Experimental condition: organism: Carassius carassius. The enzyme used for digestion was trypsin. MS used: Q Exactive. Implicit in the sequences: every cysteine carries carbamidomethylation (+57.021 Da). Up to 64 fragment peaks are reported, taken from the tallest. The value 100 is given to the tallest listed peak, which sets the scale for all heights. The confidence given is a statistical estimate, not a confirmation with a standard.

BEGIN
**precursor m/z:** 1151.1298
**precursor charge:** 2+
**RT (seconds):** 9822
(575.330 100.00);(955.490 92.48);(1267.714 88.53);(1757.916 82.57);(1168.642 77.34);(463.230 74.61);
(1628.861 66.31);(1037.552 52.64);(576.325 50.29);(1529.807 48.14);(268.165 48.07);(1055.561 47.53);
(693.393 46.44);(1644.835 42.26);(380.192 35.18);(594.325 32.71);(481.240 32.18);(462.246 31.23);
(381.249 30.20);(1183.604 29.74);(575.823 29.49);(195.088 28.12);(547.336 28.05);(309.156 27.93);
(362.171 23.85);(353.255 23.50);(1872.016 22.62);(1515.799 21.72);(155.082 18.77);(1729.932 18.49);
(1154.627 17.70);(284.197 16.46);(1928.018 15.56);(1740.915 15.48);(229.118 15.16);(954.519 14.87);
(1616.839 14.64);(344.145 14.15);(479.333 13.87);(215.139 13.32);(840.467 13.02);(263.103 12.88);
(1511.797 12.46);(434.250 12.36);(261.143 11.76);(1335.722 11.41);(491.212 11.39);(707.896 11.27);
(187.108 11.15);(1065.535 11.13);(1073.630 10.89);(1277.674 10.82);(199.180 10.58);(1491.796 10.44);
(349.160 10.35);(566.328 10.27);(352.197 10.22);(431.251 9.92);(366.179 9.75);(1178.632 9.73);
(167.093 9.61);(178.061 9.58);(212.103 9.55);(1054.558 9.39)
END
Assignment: GHPGIIPPNATLVFDVELIGLE
Probability: 98%
Modified residues: none
Chemical formula: C107H169N25O31
Monoisotopic mass: 2300.2416 Da
Annotation:
- y2, 261.143
- y4, 431.251
- b2, 195.088
- b4, 349.160
- b5, 462.246
- b6, 575.330
- b10, 954.519
- b11, 1055.561
- b12, 1168.642
- b13, 1267.714
- b14(2+), 707.896
- b15, 1529.807
- b16, 1628.861
- b17, 1757.916
- y14-NH3, 1515.799
- b11-H2O, 1037.552
- b12-H2O(2+), 575.823
- b15-H2O, 1511.797
- b17-NH3, 1740.915
- a2, 167.093
- a5, 434.250
- a6, 547.336
- a17, 1729.932
- internal PG, 155.082
- internal PN, 212.103
- internal TL, 215.139
- internal VE, 229.118
- internal FD, 263.103
- internal PGI, 268.165
- internal GII, 284.197
- internal PPN, 309.156
- internal DVE, 344.145
- internal VFD, 362.171
- internal PPNA, 380.192
- internal PGII, 381.249
- internal PPNAT, 481.240
- internal FDVE, 491.212
- internal PPNATL, 594.325